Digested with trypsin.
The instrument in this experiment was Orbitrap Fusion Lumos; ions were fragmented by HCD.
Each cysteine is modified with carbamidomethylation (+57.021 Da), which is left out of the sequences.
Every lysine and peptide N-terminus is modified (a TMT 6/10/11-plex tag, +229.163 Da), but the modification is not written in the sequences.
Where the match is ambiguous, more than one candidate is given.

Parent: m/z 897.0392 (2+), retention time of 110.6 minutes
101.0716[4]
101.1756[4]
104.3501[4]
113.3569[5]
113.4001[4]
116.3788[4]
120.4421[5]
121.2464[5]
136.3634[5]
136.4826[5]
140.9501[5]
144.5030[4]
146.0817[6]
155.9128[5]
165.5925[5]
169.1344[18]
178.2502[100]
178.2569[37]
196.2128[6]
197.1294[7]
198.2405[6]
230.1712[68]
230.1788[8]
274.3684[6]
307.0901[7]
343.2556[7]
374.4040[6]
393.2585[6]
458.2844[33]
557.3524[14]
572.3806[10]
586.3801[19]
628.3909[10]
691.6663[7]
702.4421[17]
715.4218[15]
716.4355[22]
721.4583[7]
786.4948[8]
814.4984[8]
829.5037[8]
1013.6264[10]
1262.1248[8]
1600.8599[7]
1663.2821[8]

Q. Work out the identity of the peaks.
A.
ion	m/z
cleaved tag	230.1712
b1	343.2556
b2	458.2844
b3	557.3524
b7^2	586.3801
b4	628.3909
b5	715.4218
b9^2	716.4355
a6	786.4948
b6	814.4984

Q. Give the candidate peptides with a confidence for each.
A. IDVASVKPYPVF
Assignment confidence: 0.99

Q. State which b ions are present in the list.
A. b1, b2, b3, b4, b5, b6, b7 and b9.

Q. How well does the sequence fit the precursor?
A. The m/z should be 897.0343 in theory, so the error is +5.5 ppm.

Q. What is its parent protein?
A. 3-dehydroquinate synthase (aroB, B8FQ90), residues 6 to 17.

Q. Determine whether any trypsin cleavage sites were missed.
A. No site was missed.